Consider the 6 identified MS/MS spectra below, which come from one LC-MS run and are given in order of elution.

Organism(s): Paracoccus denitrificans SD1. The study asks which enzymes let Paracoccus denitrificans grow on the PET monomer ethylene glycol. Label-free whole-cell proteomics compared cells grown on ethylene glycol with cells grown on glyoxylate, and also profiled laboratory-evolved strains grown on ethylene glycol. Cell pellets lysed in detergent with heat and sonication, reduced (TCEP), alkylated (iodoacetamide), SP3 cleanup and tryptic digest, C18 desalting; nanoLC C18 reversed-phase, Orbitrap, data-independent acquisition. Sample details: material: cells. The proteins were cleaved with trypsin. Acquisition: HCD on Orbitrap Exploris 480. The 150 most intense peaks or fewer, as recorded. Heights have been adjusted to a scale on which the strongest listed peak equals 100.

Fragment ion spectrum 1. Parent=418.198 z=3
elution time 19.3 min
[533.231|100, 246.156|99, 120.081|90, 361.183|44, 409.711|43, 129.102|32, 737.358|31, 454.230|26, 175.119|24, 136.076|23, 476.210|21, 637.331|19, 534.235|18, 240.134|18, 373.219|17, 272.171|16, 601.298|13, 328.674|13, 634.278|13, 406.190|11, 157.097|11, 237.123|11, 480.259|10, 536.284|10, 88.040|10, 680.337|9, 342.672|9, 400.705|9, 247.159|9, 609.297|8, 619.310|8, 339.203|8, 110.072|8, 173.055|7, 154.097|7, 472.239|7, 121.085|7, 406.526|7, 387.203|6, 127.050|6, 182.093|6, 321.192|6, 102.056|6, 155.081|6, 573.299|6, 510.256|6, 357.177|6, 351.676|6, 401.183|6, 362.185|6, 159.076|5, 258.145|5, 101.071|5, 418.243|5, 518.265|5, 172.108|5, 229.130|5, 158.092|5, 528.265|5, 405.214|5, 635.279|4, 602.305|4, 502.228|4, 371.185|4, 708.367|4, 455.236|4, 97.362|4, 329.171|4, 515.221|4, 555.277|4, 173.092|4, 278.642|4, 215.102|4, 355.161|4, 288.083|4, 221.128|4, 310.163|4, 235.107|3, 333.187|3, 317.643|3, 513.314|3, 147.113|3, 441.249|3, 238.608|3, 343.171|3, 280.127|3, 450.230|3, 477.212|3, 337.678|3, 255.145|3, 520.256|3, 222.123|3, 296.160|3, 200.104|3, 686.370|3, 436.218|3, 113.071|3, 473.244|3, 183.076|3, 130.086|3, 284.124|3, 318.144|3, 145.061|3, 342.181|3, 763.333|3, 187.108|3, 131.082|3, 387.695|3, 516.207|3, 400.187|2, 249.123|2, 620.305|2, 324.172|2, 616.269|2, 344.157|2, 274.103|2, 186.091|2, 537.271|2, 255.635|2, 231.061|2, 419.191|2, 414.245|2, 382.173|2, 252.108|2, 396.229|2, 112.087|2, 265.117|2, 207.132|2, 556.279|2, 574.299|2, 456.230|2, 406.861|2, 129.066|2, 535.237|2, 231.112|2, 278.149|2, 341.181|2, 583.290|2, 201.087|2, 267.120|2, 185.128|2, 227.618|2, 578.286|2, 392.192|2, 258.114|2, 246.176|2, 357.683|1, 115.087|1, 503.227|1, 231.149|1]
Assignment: EKVDFTGDDAR
Confidence in the match: 99%
Share of listed intensity explained: 54%
Stretches of unproven order: E1-K2, V3-D4
Matched peaks: 175.119 (y1 +R); 246.156 (y2 +A); 361.183 (y3 +D); 476.210 (y4 +D); 238.608 (y4^2); 533.231 (y5 +G); 267.120 (y5^2); 634.278 (y6 +T); 317.643 (y6^2); 258.145 (b2 +EK); 472.239 (b4 +VD); 619.310 (b5 +F); 158.092 (y1-17); 229.130 (y2-17); 343.171 (y3-18); 344.157 (y3-17); 515.221 (y5-18); 516.207 (y5-17); 258.114 (y5-18^2); 616.269 (y6-18); 763.333 (y7-18); 382.173 (y7-18^2); 240.134 (b2-18); 339.203 (b3-18); 454.230 (b4-18); 227.618 (b4-18^2); 601.298 (b5-18); 351.676 (b6-18^2); 102.056 (a1); 131.082 (TG-28 internal); 145.061 (GD-28 internal); 159.076 (TG internal); 173.055 (GD internal); 187.108 (VD-28 internal); 215.102 (VD internal); 221.128 (FT-28 internal); 231.061 (DD internal); 231.112 (FT-18 internal); 249.123 (FT internal); 274.103 (TGD internal); 288.083 (GDD internal); 88.040 (D immonium); 112.087 (R-17 immonium); 120.081 (F immonium); 121.085 (F immonium iso1); 247.159 (y2 iso1); 318.144 (y6^2 iso1); 362.185 (y3 iso1); 455.236 (b4-18 iso1); 473.244 (b4 iso1); 477.212 (y4 iso1); 534.235 (y5 iso1); 535.237 (y5 iso2); 602.305 (b5-18 iso1); 635.279 (y6 iso1)
Apparently also in the isolation window: VGAEFTGR (2+, m/z 418.72): 157.097 (b2); 333.187 (y3); 357.177 (b4); 480.259 (y4); 609.297 (y5); 680.337 (y6); 737.358 (y7)

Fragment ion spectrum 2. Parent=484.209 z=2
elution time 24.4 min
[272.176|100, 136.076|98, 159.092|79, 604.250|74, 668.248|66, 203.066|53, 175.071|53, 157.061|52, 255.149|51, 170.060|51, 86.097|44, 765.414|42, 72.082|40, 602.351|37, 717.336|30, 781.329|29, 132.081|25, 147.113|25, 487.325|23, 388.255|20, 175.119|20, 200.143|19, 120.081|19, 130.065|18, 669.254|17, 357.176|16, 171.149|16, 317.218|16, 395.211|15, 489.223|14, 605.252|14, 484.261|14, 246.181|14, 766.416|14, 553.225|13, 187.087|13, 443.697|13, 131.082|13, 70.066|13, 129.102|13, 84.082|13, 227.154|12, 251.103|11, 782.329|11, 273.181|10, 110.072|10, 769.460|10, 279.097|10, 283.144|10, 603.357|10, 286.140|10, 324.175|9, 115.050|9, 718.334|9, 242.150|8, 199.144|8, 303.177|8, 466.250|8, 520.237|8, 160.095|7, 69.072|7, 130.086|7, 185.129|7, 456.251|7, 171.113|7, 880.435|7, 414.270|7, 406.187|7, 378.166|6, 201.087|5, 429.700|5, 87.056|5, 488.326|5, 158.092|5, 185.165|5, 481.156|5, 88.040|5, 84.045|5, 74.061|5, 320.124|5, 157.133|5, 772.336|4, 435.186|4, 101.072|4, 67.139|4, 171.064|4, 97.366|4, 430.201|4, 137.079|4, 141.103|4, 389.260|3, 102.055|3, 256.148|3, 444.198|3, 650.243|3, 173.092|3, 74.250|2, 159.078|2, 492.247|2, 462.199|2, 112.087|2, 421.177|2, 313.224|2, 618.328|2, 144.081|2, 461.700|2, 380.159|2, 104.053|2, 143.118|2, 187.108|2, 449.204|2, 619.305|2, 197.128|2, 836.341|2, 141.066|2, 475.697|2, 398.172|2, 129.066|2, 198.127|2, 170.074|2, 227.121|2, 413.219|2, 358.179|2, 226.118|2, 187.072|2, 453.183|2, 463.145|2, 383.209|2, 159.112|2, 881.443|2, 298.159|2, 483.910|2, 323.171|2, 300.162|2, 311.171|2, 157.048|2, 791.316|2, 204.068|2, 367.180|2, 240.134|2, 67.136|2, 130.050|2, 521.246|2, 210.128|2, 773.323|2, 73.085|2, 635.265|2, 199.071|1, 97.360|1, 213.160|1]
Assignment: WIDM[+15.9949]CQR
Confidence in the match: 90%
Matched peaks: 175.119 (y1 +R); 303.177 (y2 +Q); 406.187 (y3 +C); 553.225 (y4 +M[+15.9949]); 668.248 (y5 +D); 781.329 (y6 +I); 158.092 (y1-17); 489.223 (y4-64); 604.250 (y5-64); 650.243 (y5-18); 717.336 (y6-64); 272.176 (a2); 475.697 (precursor-17^2); 84.045 (Q-17 immonium); 86.097 (L/I immonium); 88.040 (D immonium); 101.072 (Q immonium); 104.053 (M immonium); 112.087 (R-17 immonium); 159.092 (W immonium); 160.095 (W immonium iso1); 273.181 (a2 iso1); 605.252 (y5-64 iso1); 669.254 (y5 iso1); 718.334 (y6-64 iso1); 782.329 (y6 iso1)
Apparently also in the isolation window: SDYDVAAVK (2+, m/z 484.24): 147.113 (y1); 203.066 (b2); 246.181 (y2); 317.218 (y3); 388.255 (y4); 481.156 (b4); 487.325 (y5); 602.351 (y6); 765.414 (y7)

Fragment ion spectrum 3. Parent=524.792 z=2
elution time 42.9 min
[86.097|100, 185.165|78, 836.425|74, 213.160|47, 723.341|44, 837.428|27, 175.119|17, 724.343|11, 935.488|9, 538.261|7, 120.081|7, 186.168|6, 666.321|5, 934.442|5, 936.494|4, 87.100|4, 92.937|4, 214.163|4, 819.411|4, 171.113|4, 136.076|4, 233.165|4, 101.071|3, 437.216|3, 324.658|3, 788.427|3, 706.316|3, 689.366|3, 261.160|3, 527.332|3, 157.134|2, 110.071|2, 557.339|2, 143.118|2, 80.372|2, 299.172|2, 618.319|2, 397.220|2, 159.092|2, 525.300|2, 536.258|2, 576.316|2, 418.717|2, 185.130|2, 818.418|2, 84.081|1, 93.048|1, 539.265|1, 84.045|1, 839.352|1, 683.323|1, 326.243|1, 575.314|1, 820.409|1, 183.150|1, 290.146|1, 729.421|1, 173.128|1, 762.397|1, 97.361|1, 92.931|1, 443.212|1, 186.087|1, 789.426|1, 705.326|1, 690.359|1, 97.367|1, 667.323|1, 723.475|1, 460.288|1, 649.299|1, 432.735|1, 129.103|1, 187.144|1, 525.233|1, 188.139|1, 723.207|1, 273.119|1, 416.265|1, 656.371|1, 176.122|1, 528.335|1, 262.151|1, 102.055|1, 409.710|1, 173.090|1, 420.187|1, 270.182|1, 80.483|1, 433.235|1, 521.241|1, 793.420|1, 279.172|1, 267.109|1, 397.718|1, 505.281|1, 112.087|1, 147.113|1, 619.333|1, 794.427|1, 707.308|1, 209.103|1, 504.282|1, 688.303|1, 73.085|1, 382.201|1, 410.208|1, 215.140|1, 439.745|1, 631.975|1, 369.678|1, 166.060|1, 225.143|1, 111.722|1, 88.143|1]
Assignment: IVIGQTFDR
Confidence in the match: 99%
Share of listed intensity explained: 84%
Stretches of unproven order: none
Matched peaks: 175.119 (y1 +R); 290.146 (y2 +D); 437.216 (y3 +F); 538.261 (y4 +T); 666.321 (y5 +Q); 723.341 (y6 +G); 836.425 (y7 +I); 418.717 (y7^2); 935.488 (y8 +V); 213.160 (b2 +IV); 326.243 (b3 +I); 273.119 (y2-17); 420.187 (y3-17); 649.299 (y5-17); 324.658 (y5-18^2); 705.326 (y6-18); 706.316 (y6-17); 818.418 (y7-18); 409.710 (y7-18^2); 185.165 (a2); 143.118 (IG-28 internal); 171.113 (IG internal); 186.087 (GQ internal); 270.182 (VIG internal); 299.172 (IGQ internal); 84.045 (Q-17 immonium); 86.097 (L/I immonium); 101.071 (Q immonium); 112.087 (R-17 immonium); 120.081 (F immonium); 87.100 (L/I immonium iso1); 176.122 (y1 iso1); 186.168 (a2 iso1); 214.163 (b2 iso1); 539.265 (y4 iso1); 667.323 (y5 iso1); 724.343 (y6 iso1); 837.428 (y7 iso1); 936.494 (y8 iso1)
Apparently also in the isolation window: HGVNQFYTAPTAIR (3+, m/z 525.61): 460.288 (y4); 536.258 (b5); 557.339 (y5); 683.323 (b6); 729.421 (y7)

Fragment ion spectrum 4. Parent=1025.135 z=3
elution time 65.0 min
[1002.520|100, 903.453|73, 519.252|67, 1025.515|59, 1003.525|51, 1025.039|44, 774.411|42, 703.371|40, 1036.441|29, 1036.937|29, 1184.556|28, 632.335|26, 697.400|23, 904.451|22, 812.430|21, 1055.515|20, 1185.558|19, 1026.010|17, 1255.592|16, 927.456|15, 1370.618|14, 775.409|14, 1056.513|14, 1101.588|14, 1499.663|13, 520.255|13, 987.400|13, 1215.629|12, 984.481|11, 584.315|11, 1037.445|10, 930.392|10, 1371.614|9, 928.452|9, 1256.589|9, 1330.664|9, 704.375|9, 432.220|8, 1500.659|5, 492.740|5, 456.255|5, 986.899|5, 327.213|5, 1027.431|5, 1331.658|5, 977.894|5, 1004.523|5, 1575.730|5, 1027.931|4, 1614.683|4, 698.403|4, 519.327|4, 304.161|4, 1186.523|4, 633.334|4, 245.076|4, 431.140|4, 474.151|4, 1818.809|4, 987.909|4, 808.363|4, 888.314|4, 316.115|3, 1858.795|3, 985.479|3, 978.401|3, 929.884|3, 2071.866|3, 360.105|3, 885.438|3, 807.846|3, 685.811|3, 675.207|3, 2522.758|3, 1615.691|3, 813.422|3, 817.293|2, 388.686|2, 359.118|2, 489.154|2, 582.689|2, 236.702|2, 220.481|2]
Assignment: RAVEGALDDGAEADEDEDNVVEAAISQER
Confidence in the match: 99%
Share of listed intensity explained: 82%
Stretches of unproven order: R1-V3, G5-A6, E28-R29
Matched peaks: 304.161 (y2 +ER); 432.220 (y3 +Q); 519.252 (y4 +S); 632.335 (y5 +I); 703.371 (y6 +A); 774.411 (y7 +A); 903.453 (y8 +E); 1002.520 (y9 +V); 1101.588 (y10 +V); 1215.629 (y11 +N); 1330.664 (y12 +D); 1818.809 (y16); 327.213 (b3 +RAV); 456.255 (b4 +E); 584.315 (b6 +GA); 697.400 (b7 +L); 812.430 (b8 +D); 927.456 (b9 +D); 984.481 (b10 +G); 492.740 (b10^2); 1055.515 (b11 +A); 1184.556 (b12 +E); 1255.592 (b13 +A); 1370.618 (b14 +D); 685.811 (b14^2); 1499.663 (b15 +E); 1614.683 (b16 +D); 807.846 (b16^2); 929.884 (b18^2 +ED); 986.899 (b19^2 +N); 2071.866 (b20 +V); 1036.441 (b20^2); 885.438 (y8-18); 977.894 (b19-18^2); 1027.431 (b20-18^2); 245.076 (DE internal); 316.115 (EAD internal); 359.118 (EDN internal); 360.105 (DED internal); 431.140 (ADED internal); 520.255 (y4 iso1); 633.334 (y5 iso1); 698.403 (b7 iso1); 704.375 (y6 iso1); 775.409 (y7 iso1); 904.451 (y8 iso1); 928.452 (b9 iso1); 978.401 (b19-18^2 iso1); 985.479 (b10 iso1); 1003.525 (y9 iso1); 1004.523 (y9 iso2); 1027.931 (b20-18^2 iso1); 1036.937 (b20^2 iso1); 1037.445 (b20^2 iso2); 1056.513 (b11 iso1); 1185.558 (b12 iso1); 1256.589 (b13 iso1); 1331.658 (y12 iso1); 1371.614 (b14 iso1); 1500.659 (b15 iso1); 1615.691 (b16 iso1)

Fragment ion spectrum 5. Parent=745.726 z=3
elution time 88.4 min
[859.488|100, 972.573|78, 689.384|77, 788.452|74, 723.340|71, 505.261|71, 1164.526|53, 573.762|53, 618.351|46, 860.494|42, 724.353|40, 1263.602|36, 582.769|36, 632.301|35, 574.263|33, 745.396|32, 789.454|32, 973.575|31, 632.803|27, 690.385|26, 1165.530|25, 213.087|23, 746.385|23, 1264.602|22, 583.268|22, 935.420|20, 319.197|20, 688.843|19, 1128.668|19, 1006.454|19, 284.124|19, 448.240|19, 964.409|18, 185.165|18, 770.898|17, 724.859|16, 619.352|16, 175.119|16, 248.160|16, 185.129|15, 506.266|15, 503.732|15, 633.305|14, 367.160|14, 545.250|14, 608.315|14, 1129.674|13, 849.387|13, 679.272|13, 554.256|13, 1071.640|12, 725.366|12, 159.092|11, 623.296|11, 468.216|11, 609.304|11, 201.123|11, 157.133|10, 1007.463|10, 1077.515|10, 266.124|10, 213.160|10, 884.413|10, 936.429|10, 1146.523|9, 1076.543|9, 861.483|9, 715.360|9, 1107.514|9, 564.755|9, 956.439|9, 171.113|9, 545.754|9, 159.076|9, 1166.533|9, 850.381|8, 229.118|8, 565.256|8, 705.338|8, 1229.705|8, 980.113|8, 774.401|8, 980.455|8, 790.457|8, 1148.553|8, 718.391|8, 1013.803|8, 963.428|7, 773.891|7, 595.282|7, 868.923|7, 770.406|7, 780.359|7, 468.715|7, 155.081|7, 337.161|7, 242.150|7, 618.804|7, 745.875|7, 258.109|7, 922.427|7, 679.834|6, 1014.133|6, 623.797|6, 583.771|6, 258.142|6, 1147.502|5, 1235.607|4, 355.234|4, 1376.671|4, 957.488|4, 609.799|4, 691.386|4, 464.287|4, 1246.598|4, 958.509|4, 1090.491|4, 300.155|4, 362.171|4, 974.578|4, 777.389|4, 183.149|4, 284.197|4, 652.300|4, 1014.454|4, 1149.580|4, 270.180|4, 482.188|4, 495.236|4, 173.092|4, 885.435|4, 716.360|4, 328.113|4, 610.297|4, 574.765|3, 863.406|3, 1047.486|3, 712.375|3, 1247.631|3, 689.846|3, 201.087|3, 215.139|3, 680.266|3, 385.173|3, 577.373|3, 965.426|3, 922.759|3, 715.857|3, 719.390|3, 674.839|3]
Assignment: AGHAGTLDPDATGVLAVALGEATK
Confidence in the match: 99%
Share of listed intensity explained: 76%
Stretches of unproven order: A1-H3, G5-T6, P9-D10, T23-K24
Matched peaks: 248.160 (y2 +TK); 319.197 (y3 +A); 448.240 (y4 +E); 505.261 (y5 +G); 618.351 (y6 +L); 689.384 (y7 +A); 788.452 (y8 +V); 859.488 (y9 +A); 972.573 (y10 +L); 1071.640 (y11 +V); 1128.668 (y12 +G); 1229.705 (y13 +T); 266.124 (b3 +AGH); 337.161 (b4 +A); 495.236 (b6 +GT); 608.315 (b7 +L); 723.340 (b8 +D); 362.171 (b8^2); 935.420 (b10 +PD); 468.216 (b10^2); 1006.454 (b11 +A); 503.732 (b11^2); 1107.514 (b12 +T); 554.256 (b12^2); 1164.526 (b13 +G); 582.769 (b13^2); 1263.602 (b14 +V); 632.301 (b14^2); 1376.671 (b15 +L); 688.843 (b15^2); 773.891 (b17^2 +AV); 705.338 (b8-18); 545.250 (b12-18^2); 1146.523 (b13-18); 573.762 (b13-18^2); 623.296 (b14-18^2); 679.834 (b15-18^2); 715.360 (b16-18^2); 1235.607 (a14); 155.081 (AT-18 internal); 157.133 (LA-28 internal); 159.076 (GT internal); 171.113 (AV internal); 173.092 (AT internal); 185.129 (LA internal); 185.165 (VL-28 internal); 201.087 (EA internal); 201.123 (LD-28 internal); 213.087 (DP internal); 213.160 (VL internal); 215.139 (TL internal); 229.118 (LD internal); 242.150 (AVA internal); 258.109 (GEA internal); 258.142 (TGV internal); 270.180 (GVL internal); 284.124 (PDA internal); 284.197 (VLA internal); 300.155 (LGE internal); 328.113 (DPD internal); 355.234 (LAVA internal); 385.173 (PDAT internal); 468.715 (b10^2 iso1); 506.266 (y5 iso1); 545.754 (b12-18^2 iso1); 574.263 (b13-18^2 iso1); 574.765 (b13-18^2 iso2); 583.268 (b13^2 iso1); 583.771 (b13^2 iso2); 619.352 (y6 iso1); 623.797 (b14-18^2 iso1); 632.803 (b14^2 iso1); 633.305 (b14^2 iso2); 690.385 (y7 iso1); 691.386 (y7 iso2); 715.857 (b16-18^2 iso1); 716.360 (b16-18^2 iso2); 789.454 (y8 iso1); 790.457 (y8 iso2); 860.494 (y9 iso1); 936.429 (b10 iso1); 973.575 (y10 iso1); 974.578 (y10 iso2); 1007.463 (b11 iso1); 1129.674 (y12 iso1); 1165.530 (b13 iso1); 1166.533 (b13 iso2); 1264.602 (b14 iso1)

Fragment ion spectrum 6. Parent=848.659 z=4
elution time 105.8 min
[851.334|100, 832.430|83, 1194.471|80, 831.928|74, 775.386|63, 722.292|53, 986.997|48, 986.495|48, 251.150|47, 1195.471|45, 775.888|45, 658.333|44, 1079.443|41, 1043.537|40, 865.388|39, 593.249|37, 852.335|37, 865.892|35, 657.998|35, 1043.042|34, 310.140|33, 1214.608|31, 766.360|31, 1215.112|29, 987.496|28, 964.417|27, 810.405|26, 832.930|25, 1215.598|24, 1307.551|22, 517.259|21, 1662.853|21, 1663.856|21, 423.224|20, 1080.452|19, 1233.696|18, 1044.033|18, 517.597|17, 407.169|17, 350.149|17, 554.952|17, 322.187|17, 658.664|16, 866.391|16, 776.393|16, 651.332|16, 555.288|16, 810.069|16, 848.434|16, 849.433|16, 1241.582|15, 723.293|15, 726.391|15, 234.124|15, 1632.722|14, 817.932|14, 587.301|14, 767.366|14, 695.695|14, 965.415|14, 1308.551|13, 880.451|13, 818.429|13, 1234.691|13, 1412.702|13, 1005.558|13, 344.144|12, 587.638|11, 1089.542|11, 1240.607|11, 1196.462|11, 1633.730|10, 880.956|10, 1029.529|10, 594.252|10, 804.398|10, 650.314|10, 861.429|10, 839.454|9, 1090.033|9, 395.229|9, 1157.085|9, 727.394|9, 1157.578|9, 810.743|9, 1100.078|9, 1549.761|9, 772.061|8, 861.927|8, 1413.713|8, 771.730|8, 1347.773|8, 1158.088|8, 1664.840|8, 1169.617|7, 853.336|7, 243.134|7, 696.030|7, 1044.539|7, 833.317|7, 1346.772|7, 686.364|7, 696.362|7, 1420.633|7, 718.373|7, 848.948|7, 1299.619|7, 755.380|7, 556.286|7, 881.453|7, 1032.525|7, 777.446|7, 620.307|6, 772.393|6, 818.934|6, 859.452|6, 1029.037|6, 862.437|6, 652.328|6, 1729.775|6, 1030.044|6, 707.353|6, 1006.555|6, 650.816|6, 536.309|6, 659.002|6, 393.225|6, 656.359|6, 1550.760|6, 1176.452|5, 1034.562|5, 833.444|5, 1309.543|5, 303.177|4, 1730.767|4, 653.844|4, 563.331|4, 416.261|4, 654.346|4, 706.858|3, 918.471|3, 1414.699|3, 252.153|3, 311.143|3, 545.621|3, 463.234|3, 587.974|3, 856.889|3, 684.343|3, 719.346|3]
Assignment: LHAAYFRPGGVHQDLPPDLLDDIEEWCER
Confidence in the match: 90%
Matched peaks: 407.169 (y3 +CER); 593.249 (y4 +W); 722.292 (y5 +E); 851.334 (y6 +E); 964.417 (y7 +I); 1079.443 (y8 +D); 1194.471 (y9 +D); 1307.551 (y10 +L); 1420.633 (y11 +L); 1632.722 (y13 +PD); 1729.775 (y14 +P); 865.388 (y14^2); 251.150 (b2 +LH); 322.187 (b3 +A); 393.225 (b4 +A); 859.452 (b7 +YFR); 1169.617 (b11); 653.844 (b12^2 +H); 1549.761 (b14 +QD); 775.386 (b14^2); 517.259 (b14^3); 1662.853 (b15 +L); 831.928 (b15^2); 554.952 (b15^3); 880.451 (b16^2 +P); 587.301 (b16^3); 986.495 (b18^2 +PD); 657.998 (b18^3); 1043.042 (b19^2 +L); 695.695 (b19^3); 1157.085 (b21^2 +LD); 771.730 (b21^3); 1214.608 (b22^2 +D); 810.069 (b22^3); 833.317 (y6-18); 1176.452 (y9-18); 243.134 (IE internal); 310.140 (PPD internal); 344.144 (LDD internal); 423.224 (DLPP internal); 536.309 (PPDLL internal); 651.332 (PPDLLD internal); 252.153 (b2 iso1); 311.143 (PPD internal iso1); 517.597 (b14^3 iso1); 555.288 (b15^3 iso1); 587.638 (b16^3 iso1); 587.974 (b16^3 iso2); 594.252 (y4 iso1); 654.346 (b12^2 iso1); 658.333 (b18^3 iso1); 658.664 (b18^3 iso2); 659.002 (b18^3 iso3); 696.030 (b19^3 iso1); 696.362 (b19^3 iso2); 723.293 (y5 iso1); 772.061 (b21^3 iso1); 772.393 (b21^3 iso2); 775.888 (b14^2 iso1); 776.393 (b14^2 iso2); 810.405 (b22^3 iso1); 810.743 (b22^3 iso2); 832.430 (b15^2 iso1); 832.930 (b15^2 iso2); 852.335 (y6 iso1); 853.336 (y6 iso2); 865.892 (y14^2 iso1); 866.391 (y14^2 iso2); 880.956 (b16^2 iso1); 881.453 (b16^2 iso2); 965.415 (y7 iso1); 986.997 (b18^2 iso1); 987.496 (b18^2 iso2); 1043.537 (b19^2 iso1); 1044.033 (b19^2 iso2); 1044.539 (b19^2 iso3); 1080.452 (y8 iso1); 1157.578 (b21^2 iso1); 1158.088 (b21^2 iso2); 1195.471 (y9 iso1); 1215.112 (b22^2 iso1); 1308.551 (y10 iso1); 1309.543 (y10 iso2); 1550.760 (b14 iso1); 1633.730 (y13 iso1); 1663.856 (b15 iso1); 1730.767 (y14 iso1)